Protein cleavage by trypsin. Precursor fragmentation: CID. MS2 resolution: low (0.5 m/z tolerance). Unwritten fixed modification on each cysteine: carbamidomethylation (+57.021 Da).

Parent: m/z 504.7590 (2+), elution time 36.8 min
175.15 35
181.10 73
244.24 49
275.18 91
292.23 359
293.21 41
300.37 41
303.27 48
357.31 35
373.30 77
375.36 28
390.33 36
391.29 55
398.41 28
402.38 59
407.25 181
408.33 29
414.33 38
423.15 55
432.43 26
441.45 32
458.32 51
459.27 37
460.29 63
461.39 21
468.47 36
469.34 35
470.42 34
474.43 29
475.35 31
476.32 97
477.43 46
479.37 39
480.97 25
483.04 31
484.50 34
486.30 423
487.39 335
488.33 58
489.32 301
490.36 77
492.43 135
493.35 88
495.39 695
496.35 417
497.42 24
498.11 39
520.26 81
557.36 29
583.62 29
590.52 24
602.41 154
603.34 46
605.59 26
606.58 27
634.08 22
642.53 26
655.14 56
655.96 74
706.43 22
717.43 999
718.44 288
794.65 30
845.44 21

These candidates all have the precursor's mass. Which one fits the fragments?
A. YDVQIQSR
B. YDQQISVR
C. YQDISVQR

C, which is YQDISVQR. The b and y ion matches total 4 for A, 6 for B and 12 for C.

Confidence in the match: almost certain, 99%
Peak labels:
m/z 175.15: y1
m/z 303.27: y2
m/z 402.38: y3
m/z 489.32: y4
m/z 602.41: y5
m/z 717.43: y6
m/z 845.44: y7
m/z 292.23: b2
m/z 407.25: b3
m/z 520.26: b4
m/z 706.43: b6
m/z 275.18: b2-NH3
m/z 495.39: parent-H2O++
m/z 408.33: b3 iso1
m/z 490.36: y4 iso1
m/z 603.34: y5 iso1
m/z 718.44: y6 iso1